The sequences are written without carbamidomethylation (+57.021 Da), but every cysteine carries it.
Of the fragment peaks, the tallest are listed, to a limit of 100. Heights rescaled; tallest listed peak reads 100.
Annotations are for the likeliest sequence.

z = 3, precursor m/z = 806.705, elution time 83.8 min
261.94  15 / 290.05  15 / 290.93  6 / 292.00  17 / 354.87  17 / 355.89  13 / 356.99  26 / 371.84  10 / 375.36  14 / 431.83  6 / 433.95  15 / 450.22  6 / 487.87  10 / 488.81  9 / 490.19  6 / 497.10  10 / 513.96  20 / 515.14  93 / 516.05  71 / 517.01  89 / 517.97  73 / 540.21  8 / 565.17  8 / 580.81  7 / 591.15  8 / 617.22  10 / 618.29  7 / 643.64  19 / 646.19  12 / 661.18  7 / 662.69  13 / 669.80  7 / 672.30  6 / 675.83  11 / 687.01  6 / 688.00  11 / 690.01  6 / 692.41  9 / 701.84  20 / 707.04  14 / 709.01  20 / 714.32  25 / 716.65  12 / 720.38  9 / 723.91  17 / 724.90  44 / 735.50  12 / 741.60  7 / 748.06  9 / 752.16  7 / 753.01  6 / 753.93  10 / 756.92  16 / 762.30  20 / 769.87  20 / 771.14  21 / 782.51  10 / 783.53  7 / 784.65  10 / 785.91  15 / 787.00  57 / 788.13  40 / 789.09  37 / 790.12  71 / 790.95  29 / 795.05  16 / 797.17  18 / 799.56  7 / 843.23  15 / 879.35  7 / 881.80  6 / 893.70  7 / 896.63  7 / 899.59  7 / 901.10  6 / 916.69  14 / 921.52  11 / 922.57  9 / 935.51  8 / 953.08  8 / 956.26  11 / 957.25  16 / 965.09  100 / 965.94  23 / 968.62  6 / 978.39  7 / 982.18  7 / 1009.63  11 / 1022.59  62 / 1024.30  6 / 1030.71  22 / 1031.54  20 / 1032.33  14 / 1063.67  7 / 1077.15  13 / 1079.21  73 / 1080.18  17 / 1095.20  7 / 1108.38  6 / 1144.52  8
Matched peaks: 617.22 (y5), 843.23 (y14²⁺), 965.09 (y16²⁺ +PF), 1022.59 (y17²⁺ +D), 1079.21 (y18²⁺ +L), 261.94 (b2 +FN), 375.36 (b3 +L), 490.19 (b4 +D), 916.69 (y15²⁺ or y7)
Ranking:
1) FNLDPFSEHNDADLWEALER, probability 90%
Modified residues: none
Formula: C108H152N28O36
Order not shown by the fragments: F1-N2, P5-F6, S7-W15, E16-R20

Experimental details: Proteins were proteolysed with trypsin. The spectra were recorded with CID fragmentation. Fragment masses are of low resolution, good to about 0.5 m/z.